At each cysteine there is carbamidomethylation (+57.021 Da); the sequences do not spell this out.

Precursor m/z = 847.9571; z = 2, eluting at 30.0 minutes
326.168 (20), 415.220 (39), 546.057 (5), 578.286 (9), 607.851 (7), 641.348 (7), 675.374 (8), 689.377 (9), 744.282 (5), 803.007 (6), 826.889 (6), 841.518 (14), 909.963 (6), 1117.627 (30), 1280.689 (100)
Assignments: y4+ = 415.220, y5+ = 578.286, b12++ = 689.377, b8+ = 841.518, b10+ = 1117.627, b11+ = 1280.689
Best candidate: KLTGKDVVFEYPVEA (strong, 90%)
Chemical formula: C79H123N17O24
Mass error: +4.1 ppm
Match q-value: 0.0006
Neutral mass: 1693.900 Da
Residues whose order the peaks leave open: K1-V8, F9-E10, V13-A15

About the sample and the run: Taxonomy: Arabidopsis thaliana. Conditions of this sample: material: rosette leaf, StrepTactin affinity eluate. Proteins were proteolysed with trypsin. Data acquired on Q Exactive.